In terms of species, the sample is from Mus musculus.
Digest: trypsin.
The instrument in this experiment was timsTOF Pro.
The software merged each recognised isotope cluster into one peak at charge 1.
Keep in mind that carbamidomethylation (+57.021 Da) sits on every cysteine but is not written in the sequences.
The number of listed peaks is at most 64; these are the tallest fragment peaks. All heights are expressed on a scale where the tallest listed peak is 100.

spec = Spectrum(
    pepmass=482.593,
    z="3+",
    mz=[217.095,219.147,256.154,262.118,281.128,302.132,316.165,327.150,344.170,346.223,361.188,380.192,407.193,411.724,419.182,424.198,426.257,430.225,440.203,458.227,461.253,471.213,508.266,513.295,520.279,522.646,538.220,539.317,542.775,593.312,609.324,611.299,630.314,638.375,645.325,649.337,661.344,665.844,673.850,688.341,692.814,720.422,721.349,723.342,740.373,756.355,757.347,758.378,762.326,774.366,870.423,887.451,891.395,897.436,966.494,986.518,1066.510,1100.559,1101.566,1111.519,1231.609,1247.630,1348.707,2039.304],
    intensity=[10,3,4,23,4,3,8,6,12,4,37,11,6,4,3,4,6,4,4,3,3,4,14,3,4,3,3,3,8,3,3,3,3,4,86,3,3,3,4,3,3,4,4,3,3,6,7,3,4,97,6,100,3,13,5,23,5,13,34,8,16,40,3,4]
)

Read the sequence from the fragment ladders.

The precursor ion at m/z 482.593 carries charge 3+, so its neutral mass is 1444.757 Da.

y ions: C-terminus first, starting mass water plus a proton (19.018):
y? 508.266: +489.248 = a gap (residues unknown)
y? 645.325: +137.059 = H
y? 774.366: +129.041 = E
y? 887.451: +113.085 = L/I
y? 986.518: +99.067 = V
y? 1100.559: +114.041 = N
y? 1247.630: +147.071 = F
What remains between the final y ion and the whole peptide (MH+)? 198.13 = tentatively V + V

Combined: [198.13]FNVLEH[489.248]. These steps give only the mass of each gap. Read L as L or I.

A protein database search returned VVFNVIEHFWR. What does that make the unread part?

VV accounts for the 198.13 gap (calc. 198.137).
FWR accounts for the 489.248 gap (calc. 489.249).
Whole peptide: calculated 1444.762 Da, measured 1444.757.

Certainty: confident
Annotated peaks:
887.451: y6
774.366: y5
645.325: y4
1247.630: y9
361.188: int VFN
986.518: y7
262.118: int FN
508.266: y3
1100.559: y8
344.170: y2-NH3
380.192: int IEH
757.347: y5-NH3
756.355: y5-H2O
870.423: y6-NH3
471.213: int HFW
673.850: y10++